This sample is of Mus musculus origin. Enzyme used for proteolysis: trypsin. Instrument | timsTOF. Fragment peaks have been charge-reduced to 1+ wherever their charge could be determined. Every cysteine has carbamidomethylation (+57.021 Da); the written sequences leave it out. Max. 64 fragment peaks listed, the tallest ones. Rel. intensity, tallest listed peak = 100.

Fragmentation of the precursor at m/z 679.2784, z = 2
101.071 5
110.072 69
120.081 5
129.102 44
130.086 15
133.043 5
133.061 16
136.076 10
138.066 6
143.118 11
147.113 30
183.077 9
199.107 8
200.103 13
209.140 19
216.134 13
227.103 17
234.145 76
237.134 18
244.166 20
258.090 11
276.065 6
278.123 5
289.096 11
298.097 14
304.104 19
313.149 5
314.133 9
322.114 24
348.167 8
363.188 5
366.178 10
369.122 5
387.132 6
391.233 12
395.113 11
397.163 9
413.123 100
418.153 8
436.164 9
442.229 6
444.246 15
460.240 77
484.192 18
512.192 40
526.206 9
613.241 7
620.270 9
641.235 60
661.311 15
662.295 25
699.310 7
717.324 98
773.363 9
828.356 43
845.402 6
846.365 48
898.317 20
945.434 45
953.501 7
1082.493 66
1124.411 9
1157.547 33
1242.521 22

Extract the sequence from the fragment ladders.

At charge 2+, a precursor m/z of 679.2784 gives a neutral mass of 1356.542 Da.

Beginning at water plus a proton (19.018), read the y ions from the C-terminus:
y1 147.113: +128.095 = K
y2 234.145: +87.032 = S
y3 363.188: +129.043 = E
y4 460.240: +97.052 = P
y5 620.270: +160.030 = C(+57.02)
y6 717.324: +97.054 = P
y7 846.365: +129.041 = E
y8 945.434: +99.069 = V
y9 1082.493: +137.059 = H
y10 1242.521: +160.028 = C(+57.02)
MH+ - last y ion: 115.03 = D

b-ion series, N-terminus onward, starting at 1.007 (a proton):
b2 276.065: +275.058 = a gap (could be C(+57.02) + D, in either order)
b3 413.123: +137.058 = H
b4 512.192: +99.069 = V
b5 641.235: +129.043 = E
b7 898.317: +257.082 = a gap (could be C(+57.02) + P, or E + Q, in either order)
b9 1124.411: +226.094 = a gap (could be E + P, in either order)
From the last b ion up to MH+ less water: 215.13 = a gap (could be K + S, in either order)

The peptide matched here is DCHVEPCPESK; its mass is calculated as 1356.544 Da.

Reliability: 99%
Assignments: y(1) 147.11 | y(2) 234.15 | y(3) 363.19 | y(4) 460.24 | y(5) 620.27 | y(6) 717.32 | y(7) 846.37 | y(8) 945.43 | y(9) 1082.49 | y(10) 1242.52 | b(2) 276.07 | b(3) 413.12 | b(4) 512.19 | b(5) 641.24 | b(7) 898.32 | b(9) 1124.41 | y(1)-18 129.10 | y(1)-17 130.09 | y(2)-18 216.13 | y(4)-18 442.23 | y(6)-18 699.31 | y(7)-18 828.36 | b(3)-18 395.11 | a(5) 613.24 | EP-28 internal 199.11 | HV-28 internal 209.14 | EP internal 227.10 | HV internal 237.13 | PC internal 258.09 | CH internal 298.10 | PES internal 314.13 | HVE-18 internal 348.17 | HVE internal 366.18 | EPC-18 internal 369.12 | EPC internal 387.13 | CHV internal 397.16 | CHVE internal 526.21 | imm. H 110.07 | imm. C(cam) 133.04